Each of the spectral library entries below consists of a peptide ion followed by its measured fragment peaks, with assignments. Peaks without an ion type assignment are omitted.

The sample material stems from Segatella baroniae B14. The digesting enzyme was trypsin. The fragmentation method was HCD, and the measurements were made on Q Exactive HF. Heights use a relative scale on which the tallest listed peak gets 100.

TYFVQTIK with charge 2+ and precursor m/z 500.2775
72.08|4 "imm V"
74.06|6 "a(1)+"
84.04|4 "imm Q-NH3"
84.08|5 "imm K-NH3"
86.10|14 "imm L/I"
101.07|10 "imm Q"
120.08|10 "imm F"
129.10|7 "y(1)-H2O+"
130.09|4 "y(1)-NH3+"
136.08|19 "imm Y"
147.11|8 "y(1)+"
212.10|4 "int(QT-H2O)"
219.15|4 "int(FV-CO)"
228.13|2 "int(VQ)"
230.11|3 "int(QT)"
237.12|100 "a(2)+"
247.14|2 "int(FV)"
260.20|3 "y(2)+"
265.12|13 "b(2)+"
311.17|2 "int(VQT-H2O)"
329.18|2 "int(VQT)"
361.24|8 "y(3)+"
375.20|5 "int(FVQ)"
471.29|3 "y(4)-H2O+"
472.28|4 "y(4)-NH3+"
476.25|6 "int(FVQT)"
489.30|6 "y(4)+"
588.37|11 "y(5)+"
717.43|2 "y(6)-H2O+"
735.44|27 "y(6)+"
P(correct): 0.99